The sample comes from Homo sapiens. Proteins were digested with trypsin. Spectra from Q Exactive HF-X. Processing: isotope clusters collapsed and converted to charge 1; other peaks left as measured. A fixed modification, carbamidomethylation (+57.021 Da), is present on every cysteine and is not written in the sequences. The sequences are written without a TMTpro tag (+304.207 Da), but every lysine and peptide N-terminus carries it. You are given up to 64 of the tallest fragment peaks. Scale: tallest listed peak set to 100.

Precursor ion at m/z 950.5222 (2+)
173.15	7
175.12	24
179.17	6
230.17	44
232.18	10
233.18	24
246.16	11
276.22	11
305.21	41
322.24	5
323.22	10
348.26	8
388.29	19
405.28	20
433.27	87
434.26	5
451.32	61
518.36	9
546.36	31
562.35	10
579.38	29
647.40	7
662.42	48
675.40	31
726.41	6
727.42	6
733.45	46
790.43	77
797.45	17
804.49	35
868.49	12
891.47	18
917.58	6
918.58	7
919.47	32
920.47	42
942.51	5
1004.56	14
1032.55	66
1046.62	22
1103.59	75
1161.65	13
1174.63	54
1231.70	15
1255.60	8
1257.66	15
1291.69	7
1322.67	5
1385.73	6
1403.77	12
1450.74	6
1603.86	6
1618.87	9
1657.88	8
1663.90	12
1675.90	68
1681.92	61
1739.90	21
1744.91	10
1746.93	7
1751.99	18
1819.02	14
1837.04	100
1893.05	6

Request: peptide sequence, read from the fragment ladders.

A neutral mass of 1899.030 Da follows from the precursor at m/z 950.5222 with charge 2+.

y ions in order from the C-terminus, measured from water plus a proton (19.018):
y1 451.32: +432.30 = K(+304.21)
y2 579.38: +128.06 = Q
y3 726.41: +147.03 = M(+15.99)
y4 797.45: +71.04 = A
y5 868.49: +71.04 = A
Step from the last y ion to MH+: 1031.55 = a gap, not read here

b series, read from the N-terminus, starting from a proton (1.007):
b1 433.27: +432.26 = Q with the terminal +304.21
b2 546.36: +113.09 = L/I
b3 675.40: +129.04 = E
b4 790.43: +115.03 = D
b5 919.47: +129.04 = E
b6 1032.55: +113.08 = L/I
b7 1103.59: +71.04 = A
b8 1174.63: +71.04 = A
From the last b ion up to MH+ less water: 707.40 = a gap, not read here

matched_peptide = QLEDELAAM[Oxidation]QK; calculated_mass = 1899.027 Da. The masses do not tell L from I, so that choice is not read from the ladders.

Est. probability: 99%
Identified fragments: cleaved tag at 305.21, a1 at 405.28, b1 at 433.27, y1 at 451.32, a2 at 518.36, b2 at 546.36, y2-NH3 at 562.35, y2 at 579.38, a3 at 647.40, y3-CH4SO at 662.42, b3 at 675.40, y3 at 726.41, y4-CH4SO at 733.45, b4 at 790.43, y4 at 797.45, y5-CH4SO at 804.49, y5 at 868.49, a5 at 891.47, y6-CH4SO at 917.58, y6-CH4SO isotope at 918.58, b5 at 919.47, a6 at 1004.56, b6 at 1032.55, y7-CH4SO at 1046.62, b7 at 1103.59, y8-CH4SO at 1161.65, b8 at 1174.63, b9-CH4SO at 1257.66, b10-CH4SO at 1385.73, y10-CH4SO at 1403.77, y10-NH3 at 1450.74